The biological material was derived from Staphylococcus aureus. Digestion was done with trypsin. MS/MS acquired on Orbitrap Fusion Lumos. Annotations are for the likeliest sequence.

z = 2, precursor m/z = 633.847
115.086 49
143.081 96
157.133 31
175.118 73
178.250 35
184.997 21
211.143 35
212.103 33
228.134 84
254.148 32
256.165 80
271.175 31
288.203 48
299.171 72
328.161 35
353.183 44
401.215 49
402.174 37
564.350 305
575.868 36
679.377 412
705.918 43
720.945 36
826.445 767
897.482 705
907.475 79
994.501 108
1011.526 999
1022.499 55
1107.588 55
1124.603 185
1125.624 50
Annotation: y1 +R = 175.12, y2 +I = 288.20, y4 +YI = 564.35, y5 +D = 679.38, y6 +F = 826.45, y7 +A = 897.48, y8 +N = 1011.53, y9 +L = 1124.60, b2 +AA = 143.08, b3 +L = 256.17, y2-NH3 = 271.18, y8-NH3 = 994.50, y9-NH3 = 1107.59, b4-NH3 = 353.18, a2 = 115.09, LN internal = 228.13, ALN internal = 299.17
Shortlist: {"AALNAFDYIIR": "99%"}
Modifications: none
Molecular formula: C59H91N15O16
Theoretical neutral mass: 1265.6768 Da
Bonds covered: 8 of 10
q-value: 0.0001
Taxon: Staphylococcus aureus
Measured neutral mass: 1265.679 Da
Specificity: one end was not made by the enzyme